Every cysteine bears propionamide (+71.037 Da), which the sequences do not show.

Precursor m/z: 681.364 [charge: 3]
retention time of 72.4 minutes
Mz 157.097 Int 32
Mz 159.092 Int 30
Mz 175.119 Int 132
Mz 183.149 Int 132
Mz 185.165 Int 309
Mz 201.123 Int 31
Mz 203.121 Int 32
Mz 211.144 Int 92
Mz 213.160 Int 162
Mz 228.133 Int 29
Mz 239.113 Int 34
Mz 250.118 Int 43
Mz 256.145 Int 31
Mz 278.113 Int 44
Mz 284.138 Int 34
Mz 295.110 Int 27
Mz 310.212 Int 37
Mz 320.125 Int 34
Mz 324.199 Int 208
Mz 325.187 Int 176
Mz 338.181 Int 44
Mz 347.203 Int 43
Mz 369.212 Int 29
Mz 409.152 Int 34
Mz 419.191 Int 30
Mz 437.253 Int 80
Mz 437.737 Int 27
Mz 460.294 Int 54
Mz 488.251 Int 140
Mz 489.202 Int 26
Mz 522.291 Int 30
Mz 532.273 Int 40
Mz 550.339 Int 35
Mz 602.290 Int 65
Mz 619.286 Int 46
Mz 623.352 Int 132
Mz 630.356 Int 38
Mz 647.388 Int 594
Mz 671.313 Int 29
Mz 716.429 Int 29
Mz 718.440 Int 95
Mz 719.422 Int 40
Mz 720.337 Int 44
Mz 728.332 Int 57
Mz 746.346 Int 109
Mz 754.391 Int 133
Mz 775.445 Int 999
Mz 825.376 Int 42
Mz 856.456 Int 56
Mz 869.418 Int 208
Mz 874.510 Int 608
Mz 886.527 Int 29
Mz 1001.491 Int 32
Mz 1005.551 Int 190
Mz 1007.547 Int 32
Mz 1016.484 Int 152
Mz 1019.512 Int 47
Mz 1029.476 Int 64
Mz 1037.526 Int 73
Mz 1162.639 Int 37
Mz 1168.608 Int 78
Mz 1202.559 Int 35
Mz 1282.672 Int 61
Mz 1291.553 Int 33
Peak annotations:
m/z 175.12: y1+ +R
m/z 338.18: y2+ +Y
m/z 437.25: y3+ +V
m/z 550.34: y4+ +I
m/z 647.39: y5+ +P
m/z 324.20: y5++
m/z 775.45: y7+ +GA
m/z 874.51: y8+ +V
m/z 1005.55: y9+ +M
m/z 1168.61: y10+ +Y
m/z 1282.67: y11+ +N
m/z 213.16: b2+ +VL
m/z 1037.53: b9+
m/z 630.36: y5-NH3+
m/z 369.21: b4-H2O+
m/z 532.27: b5-H2O+
m/z 856.46: b8-H2O+
m/z 1019.51: b9-H2O+
m/z 185.17: a2+
m/z 157.10: internal VG
m/z 183.15: internal PI-CO
m/z 201.12: internal LS
m/z 211.14: internal PI
m/z 228.13: internal IN
m/z 250.12: internal NY-CO
m/z 278.11: internal NY
m/z 295.11: internal YM
m/z 310.21: internal PIV
m/z 325.19: internal PIN
m/z 409.15: internal NYM
m/z 488.25: internal YPIN
m/z 619.29: internal PINYM
Proposed peptide: VLSSYPINYMVGAPIVYR
Assignment confidence: 0.99
Monoisotopic mass: 2041.0707 Da; Bonds covered: 11 of 17; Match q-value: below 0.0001; Measured neutral mass: 2041.070 Da

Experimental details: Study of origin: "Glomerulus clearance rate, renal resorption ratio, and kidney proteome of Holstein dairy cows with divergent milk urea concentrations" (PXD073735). organism=Bos taurus. Conditions of this sample: strain: German Holstein; material: kidney cortex and medulla; medium: total mixed ration, 15% crude protein. Proteins were digested with trypsin. The instrument used was Q Exactive HF.